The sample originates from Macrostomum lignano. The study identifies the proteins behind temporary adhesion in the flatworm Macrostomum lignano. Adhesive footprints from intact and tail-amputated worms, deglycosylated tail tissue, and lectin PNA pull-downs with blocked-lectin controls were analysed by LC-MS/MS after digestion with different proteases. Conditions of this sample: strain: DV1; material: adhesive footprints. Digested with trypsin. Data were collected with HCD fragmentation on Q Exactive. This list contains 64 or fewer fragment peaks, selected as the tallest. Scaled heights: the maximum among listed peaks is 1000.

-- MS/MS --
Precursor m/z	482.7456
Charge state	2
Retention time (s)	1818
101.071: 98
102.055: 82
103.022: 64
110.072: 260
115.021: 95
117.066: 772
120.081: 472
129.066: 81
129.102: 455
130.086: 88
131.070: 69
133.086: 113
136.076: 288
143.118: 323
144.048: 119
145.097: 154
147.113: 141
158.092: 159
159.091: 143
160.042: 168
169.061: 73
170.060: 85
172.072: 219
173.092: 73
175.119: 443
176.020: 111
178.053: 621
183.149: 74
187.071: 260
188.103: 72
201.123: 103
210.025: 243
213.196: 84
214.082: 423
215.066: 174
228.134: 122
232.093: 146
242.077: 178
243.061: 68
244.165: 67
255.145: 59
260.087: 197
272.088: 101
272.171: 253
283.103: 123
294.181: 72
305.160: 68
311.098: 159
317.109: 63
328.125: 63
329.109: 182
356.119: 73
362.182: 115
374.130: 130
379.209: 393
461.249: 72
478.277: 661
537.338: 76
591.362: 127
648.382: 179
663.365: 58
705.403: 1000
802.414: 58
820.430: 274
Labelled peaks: 175.119 = y1, 379.209 = y3, 478.277 = y4, 591.362 = y5, 648.382 = y6, 705.403 = y7, 820.430 = y8, 260.087 = b2, 317.109 = b3, 374.130 = b4, 158.092 = y1-17, 305.160 = y2-17, 362.182 = y3-17, 461.249 = y4-17, 802.414 = y8-18, 242.077 = b2-18, 356.119 = b4-18, 117.066 = a1, 232.093 = a2, 228.134 = internal-GGI, 120.081 = F immonium
Plausible peptides: {"[+57.0215]-SDGGIVGFR": "90%"}
Theoretical neutral mass: 963.4774 Da | Backbone bonds with an ion: 7 of 8 | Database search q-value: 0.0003 | Observed mass: 963.477 Da